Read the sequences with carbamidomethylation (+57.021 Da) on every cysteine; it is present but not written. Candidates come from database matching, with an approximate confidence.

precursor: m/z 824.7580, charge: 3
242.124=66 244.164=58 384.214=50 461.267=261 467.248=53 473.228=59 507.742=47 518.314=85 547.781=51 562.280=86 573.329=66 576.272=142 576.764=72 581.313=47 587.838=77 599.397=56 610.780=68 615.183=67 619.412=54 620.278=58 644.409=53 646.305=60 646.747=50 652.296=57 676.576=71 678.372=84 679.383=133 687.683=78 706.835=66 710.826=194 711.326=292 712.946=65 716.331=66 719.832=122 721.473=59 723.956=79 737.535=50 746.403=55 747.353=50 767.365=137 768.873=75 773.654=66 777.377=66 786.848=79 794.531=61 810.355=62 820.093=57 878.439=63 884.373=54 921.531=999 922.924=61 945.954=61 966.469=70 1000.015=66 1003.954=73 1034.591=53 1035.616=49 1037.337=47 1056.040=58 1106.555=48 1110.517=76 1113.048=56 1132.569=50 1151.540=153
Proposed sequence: LVEQHGSDVWWTLPPEQLLPK
Reliability: 60%
Observed mass: 2471.252 Da
Peak annotations:
y2: 244.16
y8: 921.53
y8(2+): 461.27
b10: 1151.54
b10(2+): 576.27
b12(2+): 719.83
b12-H2O(2+): 710.83
b12-NH3(2+): 711.33
b13-H2O(2+): 767.37
b19-NH3(2+): 1106.56
PPEQLL internal: 678.37

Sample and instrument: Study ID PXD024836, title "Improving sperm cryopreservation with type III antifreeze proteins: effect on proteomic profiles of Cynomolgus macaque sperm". The study asks how antifreeze protein III (AFP III) protects cynomolgus macaque sperm during cryopreservation. Sperm proteomes of three groups were compared: fresh sperm, sperm frozen-thawed without AFP III, and sperm frozen-thawed with 0.1 µg/ml AFP III. Protein cleavage by trypsin. For these measurements the instrument was timsTOF Pro.